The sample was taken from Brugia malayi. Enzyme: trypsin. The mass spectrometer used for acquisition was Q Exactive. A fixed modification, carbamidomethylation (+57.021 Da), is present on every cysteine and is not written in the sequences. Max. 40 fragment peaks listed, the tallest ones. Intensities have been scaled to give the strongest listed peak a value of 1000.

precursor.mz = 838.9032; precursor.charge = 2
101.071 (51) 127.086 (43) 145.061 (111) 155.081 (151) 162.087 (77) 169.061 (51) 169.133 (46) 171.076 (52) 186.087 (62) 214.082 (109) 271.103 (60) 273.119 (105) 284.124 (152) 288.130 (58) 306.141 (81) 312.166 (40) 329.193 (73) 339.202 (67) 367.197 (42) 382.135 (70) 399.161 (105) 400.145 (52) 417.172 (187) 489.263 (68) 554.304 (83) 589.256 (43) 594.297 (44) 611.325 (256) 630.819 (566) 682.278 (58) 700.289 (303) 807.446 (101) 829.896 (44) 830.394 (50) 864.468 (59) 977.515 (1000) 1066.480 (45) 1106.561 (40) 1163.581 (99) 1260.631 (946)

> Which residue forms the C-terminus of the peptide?
That is arginine (R).

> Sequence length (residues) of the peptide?
18 residues.

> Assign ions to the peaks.
329.193 y3
554.304 y5
611.325 y6
807.446 y8
864.468 y9
977.515 y10
489.263 y10++
1106.561 y11
1163.581 y12
1260.631 y13
630.819 y13++
145.061 b2
417.172 b5
700.289 b8
1066.480 b12
312.166 y3-NH3
594.297 y6-NH3
214.082 b3-H2O
271.103 b4-H2O
399.161 b5-H2O
400.145 b5-NH3
682.278 b8-H2O
829.896 precursor-H2O++
830.394 precursor-NH3++
127.086 int PG-CO
155.081 int PG
171.076 int P(ox)G
186.087 int GQ
273.119 int SGQ
284.124 int PGE
367.197 int P(ox)GPV
101.071 Q immonium

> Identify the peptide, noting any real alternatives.
GSSGQPGEP(ox)GPVGPQGPR (probable)

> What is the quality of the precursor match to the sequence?
+0.3 ppm, based on a calculated m/z of 838.9030.

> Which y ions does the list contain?
y3, y5, y6, y8, y9, y10, y11, y12 and y13.